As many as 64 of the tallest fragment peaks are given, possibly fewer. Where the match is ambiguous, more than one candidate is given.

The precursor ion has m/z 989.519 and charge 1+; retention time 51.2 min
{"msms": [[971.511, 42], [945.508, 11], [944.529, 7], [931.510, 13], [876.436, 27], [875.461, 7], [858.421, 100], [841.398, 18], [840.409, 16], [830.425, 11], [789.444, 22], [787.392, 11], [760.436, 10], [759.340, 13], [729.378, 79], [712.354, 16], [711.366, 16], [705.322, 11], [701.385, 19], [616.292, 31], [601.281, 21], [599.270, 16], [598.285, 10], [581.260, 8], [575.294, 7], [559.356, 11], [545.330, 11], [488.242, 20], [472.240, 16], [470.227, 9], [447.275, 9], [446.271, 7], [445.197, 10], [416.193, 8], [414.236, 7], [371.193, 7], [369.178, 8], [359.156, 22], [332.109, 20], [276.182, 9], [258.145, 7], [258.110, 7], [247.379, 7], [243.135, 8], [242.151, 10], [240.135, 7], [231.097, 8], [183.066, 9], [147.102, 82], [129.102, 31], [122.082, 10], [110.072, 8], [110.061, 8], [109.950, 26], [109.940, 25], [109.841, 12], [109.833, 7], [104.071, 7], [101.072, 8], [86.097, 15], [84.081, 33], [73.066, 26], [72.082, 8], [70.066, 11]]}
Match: KETEQLEI, 99%
Modifications: none
Bond coverage: 4 of 7
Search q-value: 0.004
Protein's organism: Homo sapiens
Stretches of unproven order: K1-E2, T3-Q5
Fragment annotation: 84.081 is immonium K-NH3; 86.097 is immonium L/I; 101.072 is immonium Q; 243.135 is y(2)-H2O; 258.145 is b(2); 359.156 is internal TEQ; 371.193 is internal EQL; 470.227 is b(4)-H2O; 472.240 is internal TEQL; 598.285 is b(5)-H2O; 599.270 is b(5)-NH3; 616.292 is b(5); 701.385 is a(6); 711.366 is b(6)-H2O; 712.354 is b(6)-NH3; 729.378 is b(6); 830.425 is a(7); 840.409 is b(7)-H2O; 841.398 is b(7)-NH3; 858.421 is b(7); 971.511 is parent-H2O

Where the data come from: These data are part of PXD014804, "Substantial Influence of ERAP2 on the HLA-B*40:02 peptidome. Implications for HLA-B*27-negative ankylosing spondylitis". The specimen is from Homo sapiens. Recorded for this sample: strain: HMy2.C1R transfected with HLA-B*40:02; material: B lymphoblastoid cells; extract: HLA class I-bound peptides (W6/32 immunoaffinity, acid elution). The workflow contained no protease digestion step. Which instrument and fragmentation? Q Exactive and HCD.